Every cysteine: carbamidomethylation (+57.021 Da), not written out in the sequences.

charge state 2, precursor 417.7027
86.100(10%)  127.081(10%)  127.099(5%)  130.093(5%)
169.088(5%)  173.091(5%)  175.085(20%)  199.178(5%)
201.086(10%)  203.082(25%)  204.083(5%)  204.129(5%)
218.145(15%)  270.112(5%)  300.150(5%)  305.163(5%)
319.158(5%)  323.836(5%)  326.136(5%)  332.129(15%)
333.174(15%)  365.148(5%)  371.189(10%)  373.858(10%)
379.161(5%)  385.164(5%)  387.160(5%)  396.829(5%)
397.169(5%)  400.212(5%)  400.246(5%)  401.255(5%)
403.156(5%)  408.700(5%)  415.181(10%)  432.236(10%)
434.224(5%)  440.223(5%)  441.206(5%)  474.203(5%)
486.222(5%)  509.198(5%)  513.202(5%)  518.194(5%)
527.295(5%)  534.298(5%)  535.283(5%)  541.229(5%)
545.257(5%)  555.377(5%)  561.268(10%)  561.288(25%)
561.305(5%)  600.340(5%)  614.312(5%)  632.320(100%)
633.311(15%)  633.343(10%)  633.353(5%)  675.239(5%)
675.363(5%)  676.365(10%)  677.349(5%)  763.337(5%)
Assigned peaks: internal-AE-CO (173.091) | a(2) (175.085) | internal-AE (201.086) | b(2) (203.082) | b(2) M+1 (204.083) | y(2) (218.145) | internal-AEV (300.150) | y(3) (333.174) | b(4) (403.156) | prec-H2O^2 (408.700) | internal-AEVD (415.181) | y(4) (432.236) | y(5) (561.288) | y(6)-H2O (614.312) | y(6) (632.320) | y(7) (763.337)
Call: AMAEVDAK 0.99
Mods: none; Mass error: -5.3 ppm; Share of listed intensity explained: 48%; Cleavages seen: 6 of 7; Neutral mass: 833.391 Da; Order not fixed by the main ion series: A7-K8

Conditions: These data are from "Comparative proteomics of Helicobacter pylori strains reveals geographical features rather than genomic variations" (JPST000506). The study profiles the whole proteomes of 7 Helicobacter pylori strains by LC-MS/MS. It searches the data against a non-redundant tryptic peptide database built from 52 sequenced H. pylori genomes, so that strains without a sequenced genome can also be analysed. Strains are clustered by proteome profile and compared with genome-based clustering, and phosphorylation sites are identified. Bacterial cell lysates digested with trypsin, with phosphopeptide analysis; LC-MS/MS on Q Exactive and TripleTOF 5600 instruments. Cleavage enzyme: trypsin.